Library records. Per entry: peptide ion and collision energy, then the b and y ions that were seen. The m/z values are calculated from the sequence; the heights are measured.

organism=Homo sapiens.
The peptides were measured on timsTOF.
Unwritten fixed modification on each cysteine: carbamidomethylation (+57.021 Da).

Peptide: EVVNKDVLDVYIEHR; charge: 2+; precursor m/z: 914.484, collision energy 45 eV
> [229.118, 80] "b2"
> [570.325, 50] "b5"
> [685.352, 21] "b6"
> [717.368, 35] "y5"
> [784.420, 58] "b7"
> [816.436, 100] "y6"
> [931.463, 54] "y7"
> [1044.547, 58] "y8"
> [1143.616, 48] "y9"
> [1258.643, 49] "y10"

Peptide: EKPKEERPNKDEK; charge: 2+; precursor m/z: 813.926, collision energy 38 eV
> [258.145, 60] "b2"
> [276.155, 100] "y2"
> [741.378, 37] "b6"
> [897.479, 10] "b7"
> [1015.517, 18] "y8"
> [1369.707, 21] "y11"

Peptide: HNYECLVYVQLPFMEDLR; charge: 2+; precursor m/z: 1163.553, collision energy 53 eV
> [288.203, 64] "y2"
> [544.215, 100] "b4"
> [810.381, 7] "y6"
> [817.330, 21] "b6"
> [907.434, 44] "y7"
> [916.398, 42] "b7"
> [1020.518, 38] "y8"
> [1079.462, 34] "b8"
> [1148.577, 17] "y9"
> [1516.725, 16] "b12"

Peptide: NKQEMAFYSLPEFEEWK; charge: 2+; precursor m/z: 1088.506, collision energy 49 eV
> [333.192, 60] "y2"
> [371.204, 69] "b3"
> [462.235, 70] "y3"
> [500.246, 44] "b4"
> [631.287, 44] "b5"
> [702.324, 100] "b6"
> [738.346, 53] "y5"
> [849.392, 53] "b7"
> [867.388, 10] "y6"
> [964.441, 46] "y7"
> [1012.456, 37] "b8"
> [1077.525, 9] "y8"
> [1099.488, 19] "b9"
> [1164.557, 48] "y9"
> [1212.572, 47] "b10"

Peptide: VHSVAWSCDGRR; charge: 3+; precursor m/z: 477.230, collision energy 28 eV
> [237.135, 18] "b2"
> [324.167, 20] "b3"
> [388.242, 34] "y3"
> [423.235, 14] "b4"
> [468.709, 22] "y7²⁺"
> [494.272, 55] "b5"
> [503.268, 29] "y4"
> [504.227, 38] "y8²⁺"
> [553.762, 40] "y9²⁺"
> [597.278, 100] "y10²⁺"
> [628.285, 37] "b11²⁺"
> [663.299, 14] "y5"
> [665.807, 47] "y11²⁺"
> [1007.448, 21] "y8"
> [1099.463, 20] "b10"

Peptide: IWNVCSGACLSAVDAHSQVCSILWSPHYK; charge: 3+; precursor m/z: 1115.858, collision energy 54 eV
> [414.214, 79] "b3"
> [513.282, 90] "b4"
> [631.320, 35] "y5"
> [817.399, 100] "y6"
> [888.403, 78] "b8"
> [930.483, 95] "y7"
> [1337.131, 38] "y24²⁺"
> [1523.702, 62] "y27²⁺"
> [1604.789, 60] "y13"

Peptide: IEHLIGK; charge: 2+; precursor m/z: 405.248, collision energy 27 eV
> [317.218, 37] "y3"
> [380.193, 100] "b3"
> [430.302, 41] "y4"
> [493.277, 73] "b4"
> [567.361, 39] "y5"
> [606.361, 9] "b5"
> [663.382, 15] "b6"
> [696.404, 69] "y6"

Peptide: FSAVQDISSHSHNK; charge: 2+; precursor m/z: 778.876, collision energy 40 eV
> [306.145, 71] "b3"
> [398.215, 64] "y3"
> [485.247, 49] "y4"
> [648.299, 67] "b6"
> [709.338, 100] "y6"
> [796.370, 70] "y7"
> [1024.481, 12] "y9"
> [1152.539, 22] "y10"

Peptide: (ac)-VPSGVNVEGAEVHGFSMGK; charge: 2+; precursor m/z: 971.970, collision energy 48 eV
> [335.175, 94] "y3"
> [422.207, 80] "y4"
> [824.415, 59] "b8"
> [862.424, 75] "y8"
> [952.473, 100] "b10"
> [991.467, 51] "y9"
> [1119.525, 85] "y11"

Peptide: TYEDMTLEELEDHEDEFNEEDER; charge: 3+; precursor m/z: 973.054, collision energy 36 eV
> [265.118, 28] "b2"
> [304.162, 36] "y2"
> [394.161, 41] "b3"
> [509.188, 100] "b4"
> [640.228, 35] "b5"
> [677.274, 46] "y5"
> [724.782, 6] "y11²⁺"
> [741.276, 8] "b6"
> [791.317, 51] "y6"
> [846.816, 34] "y13²⁺"
> [854.360, 31] "b7"
> [903.358, 19] "y14²⁺"
> [938.385, 17] "y7"
> [967.880, 6] "y15²⁺"
> [1032.401, 37] "y16²⁺"
> [1088.943, 80] "y17²⁺"
> [1112.445, 59] "b9"
> [1139.467, 59] "y18²⁺"
> [1182.455, 37] "y9"
> [1204.987, 42] "y19²⁺"
> [1262.501, 56] "y20²⁺"
> [1327.022, 37] "y21²⁺"
> [1408.554, 31] "y22²⁺"
> [1692.626, 28] "y13"

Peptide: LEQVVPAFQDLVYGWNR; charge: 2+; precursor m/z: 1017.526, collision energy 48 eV
> [371.193, 41] "b3"
> [470.261, 100] "b4"
> [532.263, 30] "y4"
> [569.329, 48] "b5"
> [695.326, 57] "y5"
> [737.419, 17] "b7"
> [907.478, 27] "y7"
> [1012.546, 16] "b9"
> [1022.505, 30] "y8"
> [1150.564, 5] "y9"
> [1297.632, 27] "y10"
> [1368.670, 20] "y11"
> [1465.722, 39] "y12"

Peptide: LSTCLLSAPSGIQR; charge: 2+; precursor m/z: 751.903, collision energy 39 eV
> [462.202, 100] "b4"
> [657.368, 57] "y6"
> [688.370, 55] "b6"
> [728.405, 76] "y7"
> [815.437, 49] "y8"
> [928.521, 72] "y9"
> [1041.605, 80] "y10"
> [1201.636, 26] "y11"

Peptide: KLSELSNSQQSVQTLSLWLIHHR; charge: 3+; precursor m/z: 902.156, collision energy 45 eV
> [312.178, 41] "y2"
> [430.230, 53] "b8²⁺"
> [431.246, 44] "y6²⁺"
> [449.237, 73] "y3"
> [458.261, 46] "b4"
> [487.788, 87] "y7²⁺"
> [494.259, 79] "b9²⁺"
> [531.304, 29] "y8²⁺"
> [562.321, 37] "y4"
> [571.345, 35] "b5"
> [587.846, 100] "y9²⁺"
> [601.804, 45] "b11²⁺"
> [638.370, 61] "y10²⁺"
> [651.338, 53] "b12²⁺"
> [658.377, 18] "b6"
> [675.405, 41] "y5"
> [702.399, 63] "y11²⁺"
> [751.933, 22] "y12²⁺"
> [765.892, 48] "b14²⁺"
> [772.420, 26] "b7"
> [822.434, 38] "b15²⁺"
> [859.452, 29] "b8"
> [859.478, 73] "y14²⁺"
> [861.484, 6] "y6"
> [923.508, 31] "y15²⁺"
> [967.024, 40] "y16²⁺"
> [974.568, 18] "y7"
> [987.511, 39] "b9"
> [1061.600, 38] "y8"
> [1067.561, 37] "y18²⁺"
> [1115.569, 41] "b10"
> [1174.684, 16] "y9"
> [1188.625, 24] "y20²⁺"
> [1202.601, 10] "b11"
> [1232.141, 18] "y21²⁺"
> [1275.732, 24] "y10"
> [1288.683, 30] "y22²⁺"
> [1403.791, 5] "y11"
> [1429.728, 11] "b13"